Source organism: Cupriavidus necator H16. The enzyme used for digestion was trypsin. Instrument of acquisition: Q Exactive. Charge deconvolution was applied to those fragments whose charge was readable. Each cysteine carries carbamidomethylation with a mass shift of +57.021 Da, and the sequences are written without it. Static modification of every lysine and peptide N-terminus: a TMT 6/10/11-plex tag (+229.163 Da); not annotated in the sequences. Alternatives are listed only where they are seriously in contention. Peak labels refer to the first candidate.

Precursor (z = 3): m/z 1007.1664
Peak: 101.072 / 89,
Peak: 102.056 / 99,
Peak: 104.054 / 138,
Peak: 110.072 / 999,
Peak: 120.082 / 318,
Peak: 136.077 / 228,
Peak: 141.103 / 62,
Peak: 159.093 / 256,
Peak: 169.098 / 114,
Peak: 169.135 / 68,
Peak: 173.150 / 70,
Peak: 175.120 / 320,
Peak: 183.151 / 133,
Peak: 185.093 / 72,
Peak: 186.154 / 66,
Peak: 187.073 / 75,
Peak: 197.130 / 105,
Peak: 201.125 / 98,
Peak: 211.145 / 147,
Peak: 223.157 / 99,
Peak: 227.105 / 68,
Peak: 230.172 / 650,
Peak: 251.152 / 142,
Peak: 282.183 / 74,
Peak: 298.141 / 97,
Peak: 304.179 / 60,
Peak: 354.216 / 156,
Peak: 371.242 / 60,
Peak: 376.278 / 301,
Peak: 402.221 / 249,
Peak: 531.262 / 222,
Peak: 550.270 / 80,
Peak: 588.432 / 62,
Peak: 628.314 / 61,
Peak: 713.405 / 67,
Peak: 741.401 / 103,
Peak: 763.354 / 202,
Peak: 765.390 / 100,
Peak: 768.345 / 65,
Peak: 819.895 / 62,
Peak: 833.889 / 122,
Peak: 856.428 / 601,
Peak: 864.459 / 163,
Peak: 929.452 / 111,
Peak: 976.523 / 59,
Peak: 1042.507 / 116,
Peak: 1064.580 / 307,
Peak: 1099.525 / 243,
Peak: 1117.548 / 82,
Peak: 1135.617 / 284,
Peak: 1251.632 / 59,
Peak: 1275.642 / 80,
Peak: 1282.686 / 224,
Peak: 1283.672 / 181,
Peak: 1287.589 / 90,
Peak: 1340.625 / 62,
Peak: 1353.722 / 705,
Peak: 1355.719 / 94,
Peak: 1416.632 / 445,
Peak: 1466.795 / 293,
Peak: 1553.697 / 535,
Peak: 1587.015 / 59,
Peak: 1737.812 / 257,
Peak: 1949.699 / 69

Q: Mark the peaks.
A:
m/z 175.120: y1 +R
m/z 371.242: y3 +PV
m/z 765.390: y7
m/z 864.459: y8 +V
m/z 1064.580: y10 +SL
m/z 1135.617: y11 +A
m/z 1282.686: y12 +F
m/z 1353.722: y13 +A
m/z 1466.795: y14 +L
m/z 402.221: b2 +GD
m/z 531.262: b3 +Q(+0.98)
m/z 628.314: b4 +P
m/z 741.401: b5 +L
m/z 856.428: b6 +D
m/z 1042.507: b7 +W
m/z 1099.525: b8 +G
m/z 1287.589: b10 +MG
m/z 1416.632: b11 +E
m/z 1553.697: b12 +H
m/z 833.889: b13 2+ +L
m/z 1737.812: b14 +A
m/z 354.216: y3-NH3
m/z 768.345: b12-H2O 2+
m/z 713.405: a5
m/z 169.135: int PV-CO
m/z 183.151: int PL-CO
m/z 187.073: int GE
m/z 197.130: int PV
m/z 201.125: int SL
m/z 211.145: int PL
m/z 223.157: int HL-CO
m/z 227.105: int Q(+0.98)P
m/z 251.152: int HL
m/z 102.056: E immonium
m/z 104.054: M immonium
m/z 110.072: H immonium
m/z 120.082: F immonium
m/z 136.077: Y immonium
m/z 159.093: W immonium
m/z 230.172: whole tag

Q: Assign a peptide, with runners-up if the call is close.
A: GDQ(+0.98)PLDWGMGEHLAFASLVSSGYPVR
Confidence: 99%

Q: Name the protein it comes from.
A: 2-oxoglutarate dehydrogenase E1 component (odhA, Q59106), residues 593 to 618.

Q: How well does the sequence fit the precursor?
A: Error +0.8 ppm vs. calculated m/z 1007.1656.